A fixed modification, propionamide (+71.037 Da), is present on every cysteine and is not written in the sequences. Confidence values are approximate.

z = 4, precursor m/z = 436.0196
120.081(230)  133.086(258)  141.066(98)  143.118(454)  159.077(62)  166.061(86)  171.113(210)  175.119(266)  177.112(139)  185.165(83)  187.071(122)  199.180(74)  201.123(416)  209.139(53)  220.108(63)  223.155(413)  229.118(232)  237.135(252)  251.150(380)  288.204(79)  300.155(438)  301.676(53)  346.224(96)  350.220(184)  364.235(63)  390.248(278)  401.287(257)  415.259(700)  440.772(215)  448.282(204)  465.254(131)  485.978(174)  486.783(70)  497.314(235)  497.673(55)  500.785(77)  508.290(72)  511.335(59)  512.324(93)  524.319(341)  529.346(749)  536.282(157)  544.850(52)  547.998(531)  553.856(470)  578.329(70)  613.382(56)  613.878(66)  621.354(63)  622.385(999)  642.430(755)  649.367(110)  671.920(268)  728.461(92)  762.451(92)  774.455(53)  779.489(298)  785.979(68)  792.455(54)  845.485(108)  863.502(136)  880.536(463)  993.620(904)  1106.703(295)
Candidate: VADLVHILTHLQLLR 99%
Modified residues: none
Monoisotopic mass: 1740.0410 Da
Error: +4.7 ppm
Share of listed intensity explained: 84%
Backbone bonds with an ion: 14 of 14
Protein's organism: Homo sapiens
Residues whose order the peaks leave open: none
Peak identities: 143.118: a(2); 159.077: internal AD-CO; 171.113: b(2); 175.119: y(1); 187.071: internal AD; 201.123: internal DL-CO; 209.139: internal VH-CO; 223.155: internal HI-CO; 229.118: internal DL; 237.135: internal VH; 251.150: internal HI; 288.204: y(2); 300.155: internal ADL; 350.220: internal LVH; 364.235: internal HIL; 390.248: y(6)²⁺; 401.287: y(3); 415.259: y(10)³⁺; 440.772: y(7)²⁺; 448.282: y(11)³⁺; 485.978: y(12)³⁺; 497.314: y(8)²⁺; 511.335: y(4)-H2O; 512.324: y(4)-NH3; 524.319: y(13)³⁺; 529.346: y(4); 544.850: y(9)-H2O²⁺; 547.998: y(14)³⁺; 553.856: y(9)²⁺; 613.382: y(10)-H2O²⁺; 613.878: y(10)-NH3²⁺; 622.385: y(10)²⁺; 642.430: y(5); 671.920: y(11)²⁺; 728.461: y(12)²⁺; 779.489: y(6); 785.979: y(13)²⁺; 863.502: y(7)-NH3; 880.536: y(7); 993.620: y(8); 1106.703: y(9)

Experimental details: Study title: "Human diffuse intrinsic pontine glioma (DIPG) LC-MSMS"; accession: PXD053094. Source organism: Homo sapiens. Sample details: material: anti-Flag immunoprecipitate from whole-cell lysate; extract: Flag affinity pull-down, SDS-PAGE gel bands. Enzyme: trypsin. Instrument and fragmentation method: Q Exactive HF, HCD.